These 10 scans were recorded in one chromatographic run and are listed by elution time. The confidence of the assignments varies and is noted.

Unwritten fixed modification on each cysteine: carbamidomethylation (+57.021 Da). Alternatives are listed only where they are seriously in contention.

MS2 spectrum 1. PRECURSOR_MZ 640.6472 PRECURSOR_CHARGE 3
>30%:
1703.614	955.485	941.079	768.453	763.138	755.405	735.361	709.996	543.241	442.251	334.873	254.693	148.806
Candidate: LQRELDEATESSDALSR (0.60)
Peak annotations:
735.361,y7
755.405,b6
955.485,b8

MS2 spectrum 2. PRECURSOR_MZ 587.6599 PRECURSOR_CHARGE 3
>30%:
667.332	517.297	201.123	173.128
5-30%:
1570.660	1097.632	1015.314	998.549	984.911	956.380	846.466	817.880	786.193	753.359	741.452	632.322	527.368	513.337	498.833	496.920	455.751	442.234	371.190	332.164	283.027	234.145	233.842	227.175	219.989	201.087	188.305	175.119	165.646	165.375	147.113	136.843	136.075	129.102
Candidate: KGTLLIDSSTIDPSVSK (0.90)
PTMs: none
Chemical formula: C76H133N19O28
Backbone bonds with an ion: 7 of 16
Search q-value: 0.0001
Taxon: Sparus aurata
Peak annotations:
129.102,y1-H2O
147.113,y1
234.145,y2
371.190,internal-PSVS
513.337,b5
517.297,y5
632.322,y6
741.452,b7
846.466,y8
998.549,b10-H2O

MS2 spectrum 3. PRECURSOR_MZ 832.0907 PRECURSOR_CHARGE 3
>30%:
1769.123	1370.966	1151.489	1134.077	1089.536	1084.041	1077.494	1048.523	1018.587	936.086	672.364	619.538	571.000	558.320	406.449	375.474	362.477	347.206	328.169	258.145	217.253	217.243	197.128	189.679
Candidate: MPVAAGGPRPPSSAGINFDNPSVQK (0.60)
Peak annotations:
258.145,y2-NH3
328.169,b3
558.320,y5
672.364,y6
1048.523,y21 2+
1084.041,y22 2+

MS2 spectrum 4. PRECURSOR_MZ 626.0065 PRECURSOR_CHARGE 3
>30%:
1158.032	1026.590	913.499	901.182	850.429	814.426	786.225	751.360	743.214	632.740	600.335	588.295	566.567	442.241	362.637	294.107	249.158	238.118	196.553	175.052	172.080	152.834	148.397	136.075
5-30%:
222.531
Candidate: KVTDGVVDVIVYPSAADK (0.90)
PTMs: none
Chemical formula: C84H138N20O28
Backbone bonds with an ion: 6 of 17
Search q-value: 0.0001
Taxon: Sparus aurata
Peak annotations:
136.075,immonium Y
588.295,y6
600.335,b6
751.360,y7
814.426,b8
850.429,y8
913.499,b9
1026.590,b10

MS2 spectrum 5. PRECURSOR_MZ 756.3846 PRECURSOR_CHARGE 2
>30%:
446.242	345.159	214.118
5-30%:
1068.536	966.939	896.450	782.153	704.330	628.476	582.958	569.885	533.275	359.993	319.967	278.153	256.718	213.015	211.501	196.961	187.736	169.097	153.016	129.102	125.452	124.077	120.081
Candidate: VNMVTASYLSPAMK (0.99)
PTMs: none
Chemical formula: C66H110N16O20S2
Backbone bonds with an ion: 7 of 13
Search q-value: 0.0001
Taxon: Sparus aurata
Peak annotations:
129.102,y1-H2O
169.097,internal-PA
214.118,b2
278.153,y2
345.159,b3
446.242,y4
533.275,y5
896.450,y8
1068.536,y10

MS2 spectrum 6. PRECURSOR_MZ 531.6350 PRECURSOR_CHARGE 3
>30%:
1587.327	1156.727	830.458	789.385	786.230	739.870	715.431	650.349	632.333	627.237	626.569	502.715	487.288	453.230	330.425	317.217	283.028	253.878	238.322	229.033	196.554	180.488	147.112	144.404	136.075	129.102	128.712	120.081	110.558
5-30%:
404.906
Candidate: KGSTIYIDDGLIGLK (0.90)
PTMs: none
Chemical formula: C72H121N17O23
Backbone bonds with an ion: 6 of 14
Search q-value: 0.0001
Taxon: Sparus aurata
Peak annotations:
129.102,y1-H2O
136.075,immonium Y
147.112,y1
317.217,y3
487.288,b5
632.333,b6-H2O
650.349,b6
715.431,y7
830.458,y8

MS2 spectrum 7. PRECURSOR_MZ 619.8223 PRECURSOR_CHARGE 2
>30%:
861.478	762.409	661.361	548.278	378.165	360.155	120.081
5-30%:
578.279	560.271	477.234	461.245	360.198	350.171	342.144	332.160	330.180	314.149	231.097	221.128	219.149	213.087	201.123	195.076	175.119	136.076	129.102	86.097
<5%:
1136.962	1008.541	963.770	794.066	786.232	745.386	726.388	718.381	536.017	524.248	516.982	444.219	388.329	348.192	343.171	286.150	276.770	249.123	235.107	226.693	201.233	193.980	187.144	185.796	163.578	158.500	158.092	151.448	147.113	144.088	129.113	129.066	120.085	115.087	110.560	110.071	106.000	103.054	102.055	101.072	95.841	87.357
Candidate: [Acetyl]-STFVTLSTGQR (0.99)
PTMs: acetylation on the N-terminus
Chemical formula: C53H87N15O19
Backbone bonds with an ion: 8 of 10
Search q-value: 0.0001
Taxon: Sparus aurata
Peak annotations:
86.097,immonium L/I
101.072,immonium Q
102.055,a1
120.081,immonium F
129.113,immonium R
158.092,y1-NH3
175.119,y1
201.123,internal-VT
213.087,b2-H2O
221.128,internal-TF-CO
231.097,b2
249.123,internal-TF
286.150,y2-NH3
330.180,internal-TFV-H2O
343.171,y3-NH3
348.192,internal-TFV
350.171,a3
360.155,b3-H2O
360.198,y3
378.165,b3
444.219,y4-NH3
461.245,y4
477.234,b4
548.278,y5
560.271,b5-H2O
578.279,b5
661.361,y6
745.386,y7-NH3
762.409,y7
861.478,y8
1008.541,y9

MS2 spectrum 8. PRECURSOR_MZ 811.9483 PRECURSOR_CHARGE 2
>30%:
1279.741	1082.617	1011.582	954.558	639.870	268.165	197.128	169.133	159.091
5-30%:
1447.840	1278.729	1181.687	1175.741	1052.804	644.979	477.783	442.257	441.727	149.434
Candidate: ASWPVAGPVDEILIR (0.90)
PTMs: none
Chemical formula: C75H119N19O21
Backbone bonds with an ion: 5 of 14
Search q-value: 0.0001
Taxon: Sparus aurata
Peak annotations:
159.091,immonium W
169.133,internal-PV-CO
197.128,internal-PV
268.165,internal-PVA
477.783,y8 2+
639.870,y12 2+
954.558,y8
1011.582,y9
1082.617,y10
1181.687,y11
1278.729,y12
1279.741,y12 isotope

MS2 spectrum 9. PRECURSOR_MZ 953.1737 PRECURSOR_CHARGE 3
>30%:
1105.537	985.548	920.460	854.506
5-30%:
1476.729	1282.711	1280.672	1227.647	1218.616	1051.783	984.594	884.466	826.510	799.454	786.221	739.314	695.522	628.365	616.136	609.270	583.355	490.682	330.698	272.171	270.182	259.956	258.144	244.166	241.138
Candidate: LRVVDASIMPSIVSGNLNAPTIMMAEK (0.90)
PTMs: none
Chemical formula: C123H213N33O38S3
Backbone bonds with an ion: 9 of 26
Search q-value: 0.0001
Taxon: Sparus aurata
Peak annotations:
258.144,y2-H2O
583.355,b5
609.270,y5
826.510,a8
854.506,b8
920.460,y8
985.548,b9
1105.537,y10
1218.616,y11
1282.711,b12
1476.729,y14

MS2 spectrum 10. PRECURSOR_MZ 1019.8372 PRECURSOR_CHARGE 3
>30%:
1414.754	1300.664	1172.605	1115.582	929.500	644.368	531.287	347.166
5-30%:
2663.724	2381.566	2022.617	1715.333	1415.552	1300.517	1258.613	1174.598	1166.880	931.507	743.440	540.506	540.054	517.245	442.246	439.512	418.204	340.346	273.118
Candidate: SANMLAQETAQLEEQLQGWGEVILAGDR (0.90)
PTMs: none
Chemical formula: C130H209N37O46S
Backbone bonds with an ion: 12 of 27
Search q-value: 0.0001
Taxon: Sparus aurata
Peak annotations:
273.118,b3
347.166,y3
418.204,y4
517.245,b5
531.287,y5
644.368,y6
743.440,y7
929.500,y9
1115.582,y10
1172.605,y11
1258.613,b12
1300.664,y12

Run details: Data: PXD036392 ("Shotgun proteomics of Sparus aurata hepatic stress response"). The sample material stems from Sparus aurata. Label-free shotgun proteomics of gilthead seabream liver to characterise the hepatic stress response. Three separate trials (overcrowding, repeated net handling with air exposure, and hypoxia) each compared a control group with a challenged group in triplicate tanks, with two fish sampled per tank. Conditions of this sample: material: liver; trial: overcrowding; time: 54 days. Digestion of the proteins employed trypsin. These spectra were measured on Q Exactive.